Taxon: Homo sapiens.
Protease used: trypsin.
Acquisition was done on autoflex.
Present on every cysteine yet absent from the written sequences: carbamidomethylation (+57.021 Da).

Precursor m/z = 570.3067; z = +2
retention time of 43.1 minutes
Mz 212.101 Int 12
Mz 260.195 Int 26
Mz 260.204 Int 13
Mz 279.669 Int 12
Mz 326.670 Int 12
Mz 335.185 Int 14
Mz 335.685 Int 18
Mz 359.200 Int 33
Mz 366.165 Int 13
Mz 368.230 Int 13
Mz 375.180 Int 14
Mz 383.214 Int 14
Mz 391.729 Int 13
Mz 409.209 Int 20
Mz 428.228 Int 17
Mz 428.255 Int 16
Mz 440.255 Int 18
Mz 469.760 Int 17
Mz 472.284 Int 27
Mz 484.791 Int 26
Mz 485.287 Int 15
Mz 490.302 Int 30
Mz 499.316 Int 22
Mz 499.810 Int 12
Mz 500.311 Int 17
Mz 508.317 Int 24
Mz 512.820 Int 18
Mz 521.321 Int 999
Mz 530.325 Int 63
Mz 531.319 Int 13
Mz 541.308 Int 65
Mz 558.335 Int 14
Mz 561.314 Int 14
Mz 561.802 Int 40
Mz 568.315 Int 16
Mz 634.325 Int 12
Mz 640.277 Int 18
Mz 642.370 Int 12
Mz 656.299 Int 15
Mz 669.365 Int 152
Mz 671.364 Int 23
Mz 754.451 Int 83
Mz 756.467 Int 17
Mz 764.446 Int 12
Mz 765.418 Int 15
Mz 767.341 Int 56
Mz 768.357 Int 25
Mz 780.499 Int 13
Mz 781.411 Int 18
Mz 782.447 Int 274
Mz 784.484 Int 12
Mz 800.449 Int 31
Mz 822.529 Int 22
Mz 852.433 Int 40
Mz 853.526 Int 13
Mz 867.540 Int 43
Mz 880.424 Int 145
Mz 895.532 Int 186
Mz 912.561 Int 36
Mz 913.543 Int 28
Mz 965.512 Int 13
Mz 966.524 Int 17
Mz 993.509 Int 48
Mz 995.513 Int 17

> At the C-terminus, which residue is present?
Lysine, written K.

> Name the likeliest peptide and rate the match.
TTRLS(ph)QLLK 99%

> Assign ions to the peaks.
y2: 260.195
y6: 781.411
b3: 359.200
b4: 472.284
b6: 767.341
b7: 880.424
b8: 993.509
b5-H3PO4: 541.308
b6-H3PO4: 669.365
b6-H3PO4^2: 335.185
b7-H3PO4: 782.447
b7-H3PO4^2: 391.729
b8-H3PO4: 895.532
a8: 965.512
p-H3PO4^2: 521.321
p-H2O^2: 561.314
p-NH3^2: 561.802

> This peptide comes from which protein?
Rho guanine nucleotide exchange factor 37 (ARHGEF37, A1IGU5), residues 247 to 255.